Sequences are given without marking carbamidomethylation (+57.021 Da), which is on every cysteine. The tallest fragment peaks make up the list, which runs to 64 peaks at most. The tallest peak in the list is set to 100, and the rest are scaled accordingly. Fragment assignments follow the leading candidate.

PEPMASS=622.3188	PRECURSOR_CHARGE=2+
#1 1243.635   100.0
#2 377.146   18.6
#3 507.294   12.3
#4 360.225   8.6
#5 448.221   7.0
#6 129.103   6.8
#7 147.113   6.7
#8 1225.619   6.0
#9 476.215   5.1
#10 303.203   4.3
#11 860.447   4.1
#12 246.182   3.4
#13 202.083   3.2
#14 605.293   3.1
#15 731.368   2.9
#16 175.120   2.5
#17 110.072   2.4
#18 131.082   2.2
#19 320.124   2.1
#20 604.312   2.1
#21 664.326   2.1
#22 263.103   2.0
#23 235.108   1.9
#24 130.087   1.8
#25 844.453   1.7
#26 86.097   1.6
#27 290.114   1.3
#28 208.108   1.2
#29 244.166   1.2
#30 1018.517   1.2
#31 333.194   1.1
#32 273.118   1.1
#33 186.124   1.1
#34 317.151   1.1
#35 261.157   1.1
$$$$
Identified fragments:
ion	m/z
prec	1243.64
y(8)	860.45
y(1)	175.12
y(6)	664.33
b(2)-H2O	208.11
y(10)	1018.52
y(2)-NH3	273.12
Candidates, best first:
1) QPGTPVTATTDR | 90%
Molecular formula: C51H86N16O20; Mass error: +2.1 ppm; Matched intensity: 50%; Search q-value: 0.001; Taxon: Streptomyces rimosus

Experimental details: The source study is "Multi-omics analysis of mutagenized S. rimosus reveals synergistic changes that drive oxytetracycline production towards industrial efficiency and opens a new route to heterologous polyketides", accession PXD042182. The analysed material came from Streptomyces rimosus subsp. rimosus. Conditions of this sample: material: cells. The protein sample was treated with trypsin for digestion. Data acquired on Q Exactive HF. Fragment m/z values are singly charged equivalents where a charge could be assigned, and as recorded otherwise.